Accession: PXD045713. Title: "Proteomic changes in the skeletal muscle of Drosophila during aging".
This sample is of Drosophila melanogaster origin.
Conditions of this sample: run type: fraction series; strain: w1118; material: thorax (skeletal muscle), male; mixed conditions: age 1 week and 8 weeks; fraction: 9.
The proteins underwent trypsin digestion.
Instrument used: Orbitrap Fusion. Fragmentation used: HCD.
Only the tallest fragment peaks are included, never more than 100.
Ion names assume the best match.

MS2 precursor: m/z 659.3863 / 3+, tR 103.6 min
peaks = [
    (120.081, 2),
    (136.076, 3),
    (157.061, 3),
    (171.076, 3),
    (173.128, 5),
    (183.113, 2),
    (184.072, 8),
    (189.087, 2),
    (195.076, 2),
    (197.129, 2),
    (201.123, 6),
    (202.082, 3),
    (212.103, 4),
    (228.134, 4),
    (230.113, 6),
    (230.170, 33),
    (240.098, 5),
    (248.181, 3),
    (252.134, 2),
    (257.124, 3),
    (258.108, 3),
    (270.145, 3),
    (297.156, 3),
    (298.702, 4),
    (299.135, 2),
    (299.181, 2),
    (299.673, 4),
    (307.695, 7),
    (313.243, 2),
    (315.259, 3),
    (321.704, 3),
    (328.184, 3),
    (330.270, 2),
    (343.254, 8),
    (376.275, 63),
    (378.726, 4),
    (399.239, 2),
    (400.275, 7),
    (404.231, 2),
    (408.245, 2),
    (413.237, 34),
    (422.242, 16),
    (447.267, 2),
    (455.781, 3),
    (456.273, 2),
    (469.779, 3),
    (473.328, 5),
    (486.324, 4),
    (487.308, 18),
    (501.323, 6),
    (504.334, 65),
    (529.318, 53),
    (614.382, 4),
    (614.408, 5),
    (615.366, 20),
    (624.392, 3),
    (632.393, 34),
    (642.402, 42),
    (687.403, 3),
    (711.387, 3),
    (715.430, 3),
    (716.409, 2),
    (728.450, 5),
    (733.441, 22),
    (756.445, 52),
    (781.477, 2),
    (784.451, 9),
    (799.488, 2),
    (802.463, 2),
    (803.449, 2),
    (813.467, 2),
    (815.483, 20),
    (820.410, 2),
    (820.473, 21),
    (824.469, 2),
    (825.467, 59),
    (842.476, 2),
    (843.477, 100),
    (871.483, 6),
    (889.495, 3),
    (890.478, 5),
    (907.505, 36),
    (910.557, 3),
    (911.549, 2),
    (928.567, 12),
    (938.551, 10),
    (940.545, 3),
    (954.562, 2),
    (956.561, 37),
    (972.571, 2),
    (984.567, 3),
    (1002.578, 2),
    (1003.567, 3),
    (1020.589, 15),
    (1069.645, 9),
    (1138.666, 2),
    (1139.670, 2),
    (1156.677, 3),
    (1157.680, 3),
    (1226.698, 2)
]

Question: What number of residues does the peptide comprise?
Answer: 14 amino acid residues.

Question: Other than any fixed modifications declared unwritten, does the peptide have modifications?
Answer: Yes, this peptide carries a TMT 6/10/11-plex tag on the N-terminus and a TMT 6/10/11-plex tag on K14.

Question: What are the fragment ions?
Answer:
171.076  int ST-H2O
173.128  int SI-CO
183.113  int SI-H2O
184.072  int NS-H2O
189.087  int ST
201.123  int SI
202.082  int NS
212.103  int TQ-H2O
228.134  int LN
230.113  int TQ
230.170  intact tag
257.124  int QQ
315.259  a1
343.254  b1
376.275  y1
400.275  b2
486.324  y2-H2O
487.308  y2-NH3
501.323  a3
504.334  y2
529.318  b3
614.382  y3-H2O
614.408  a4
615.366  y3-NH3
624.392  b4-H2O
632.393  y3
642.402  b4
715.430  y4-H2O
716.409  y4-NH3
728.450  a5
733.441  y4
756.445  b5
802.463  y5-H2O
803.449  y5-NH3
815.483  a6
820.473  y5
825.467  b6-H2O
843.477  b6
889.495  y6-H2O
890.478  y6-NH3
907.505  y6
928.567  a7
938.551  b7-H2O
956.561  b7
1002.578  y7-H2O
1003.567  y7-NH3
1020.589  y7
1069.645  b8
1138.666  b9-H2O
1139.670  b9-H2O isotope
1156.677  b9
1157.680  b9 isotope

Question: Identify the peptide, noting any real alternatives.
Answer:
1. [TMT6plex]-LGELNSILSSTQQK[TMT6plex] (very high, 99%)

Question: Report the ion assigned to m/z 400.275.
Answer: m/z 400.275 = b2; the first 2 residues (LG), charge 1+.

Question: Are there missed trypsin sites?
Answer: No site was missed.